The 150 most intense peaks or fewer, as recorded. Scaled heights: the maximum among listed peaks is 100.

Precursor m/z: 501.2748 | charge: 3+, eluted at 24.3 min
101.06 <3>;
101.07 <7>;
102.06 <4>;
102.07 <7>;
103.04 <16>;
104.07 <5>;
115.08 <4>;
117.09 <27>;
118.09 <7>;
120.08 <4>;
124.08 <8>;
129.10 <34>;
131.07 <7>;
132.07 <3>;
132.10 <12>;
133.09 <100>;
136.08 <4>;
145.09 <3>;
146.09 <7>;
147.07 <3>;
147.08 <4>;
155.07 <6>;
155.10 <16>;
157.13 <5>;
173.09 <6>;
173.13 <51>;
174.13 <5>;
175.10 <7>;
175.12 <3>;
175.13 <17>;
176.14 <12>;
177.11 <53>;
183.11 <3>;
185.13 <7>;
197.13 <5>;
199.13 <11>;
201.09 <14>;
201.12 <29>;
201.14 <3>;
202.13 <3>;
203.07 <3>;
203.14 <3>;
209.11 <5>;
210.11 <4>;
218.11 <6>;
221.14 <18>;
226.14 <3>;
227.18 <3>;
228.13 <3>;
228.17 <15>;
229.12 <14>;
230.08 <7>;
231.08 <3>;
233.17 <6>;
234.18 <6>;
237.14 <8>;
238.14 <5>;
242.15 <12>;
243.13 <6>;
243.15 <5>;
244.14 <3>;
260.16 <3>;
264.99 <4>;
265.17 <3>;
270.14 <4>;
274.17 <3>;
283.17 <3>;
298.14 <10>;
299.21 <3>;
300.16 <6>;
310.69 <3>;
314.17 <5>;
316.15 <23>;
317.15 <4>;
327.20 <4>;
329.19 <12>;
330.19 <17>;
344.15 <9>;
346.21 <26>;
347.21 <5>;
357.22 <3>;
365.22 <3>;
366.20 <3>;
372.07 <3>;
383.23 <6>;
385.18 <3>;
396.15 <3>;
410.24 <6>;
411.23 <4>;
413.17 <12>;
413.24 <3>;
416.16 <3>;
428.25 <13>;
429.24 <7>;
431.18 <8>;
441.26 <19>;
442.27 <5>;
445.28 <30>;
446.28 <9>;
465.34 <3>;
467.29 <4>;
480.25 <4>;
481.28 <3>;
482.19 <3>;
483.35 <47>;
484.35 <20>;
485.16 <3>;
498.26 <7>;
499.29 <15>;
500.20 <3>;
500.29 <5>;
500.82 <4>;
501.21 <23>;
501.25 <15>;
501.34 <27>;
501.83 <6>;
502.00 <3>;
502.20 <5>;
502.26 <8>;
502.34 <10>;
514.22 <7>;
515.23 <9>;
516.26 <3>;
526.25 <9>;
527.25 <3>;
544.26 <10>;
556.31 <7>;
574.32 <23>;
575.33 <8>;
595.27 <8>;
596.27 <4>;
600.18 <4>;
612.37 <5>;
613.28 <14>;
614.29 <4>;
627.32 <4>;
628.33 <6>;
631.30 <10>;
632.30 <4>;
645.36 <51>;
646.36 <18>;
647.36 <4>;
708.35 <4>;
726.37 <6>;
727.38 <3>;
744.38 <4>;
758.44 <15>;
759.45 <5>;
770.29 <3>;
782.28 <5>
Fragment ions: 101.07 = immonium Q, 102.06 = immonium E, 147.08 = y1, 173.13 = a2, 174.13 = a2 M+1, 183.11 = b2-H2O, 201.09 = y2-NH3, 201.12 = b2, 202.13 = b2 M+1, 218.11 = y2, 298.14 = b3-H2O, 299.21 = int. VKA, 300.16 = int. AEV, 314.17 = int. IAE, 316.15 = b3, 317.15 = b3 M+1, 344.15 = int. DLD, 346.21 = y3, 347.21 = y3 M+1, 357.22 = int. EVK, 411.23 = b4-H2O, 413.24 = int. IAEV, 428.25 = y4-NH3, 429.24 = b4, 431.18 = int. DLDS, 445.28 = y4, 446.28 = y4 M+1, 526.25 = b5-H2O, 527.25 = b5-H2O M+1, 544.26 = b5, 556.31 = y5-H2O, 574.32 = y5, 575.33 = y5 M+1, 613.28 = b6-H2O, 614.29 = b6-H2O M+1, 631.30 = b6, 632.30 = b6 M+1, 645.36 = y6, 646.36 = y6 M+1, 647.36 = y6 M+2, 726.37 = b7-H2O, 744.38 = b7, 758.44 = y7, 759.45 = y7 M+1
Call: SLDLDSIIAEVKAQ
Estimated probability: 0.99
Other candidates: none
PTMs: none
Formula: C65H112N16O24
Calculated mass: 1500.8035 Da
Cleavages seen: 12 of 13
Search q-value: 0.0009
Source protein: Keratin, type II cytoskeletal 1 (KRT1, P04264)
Protein positions: 344-357
Measured neutral mass: 1500.803 Da
Peptide ends: one end was not made by the enzyme
Order taken from the database: S1-L2

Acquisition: organism=Homo sapiens. Recorded for this sample: material: sperm; extract: acid-extracted protamines, gel bands of protamine 1 and 2. The proteins underwent trypsin digestion. Analysis was carried out on Orbitrap Fusion Lumos.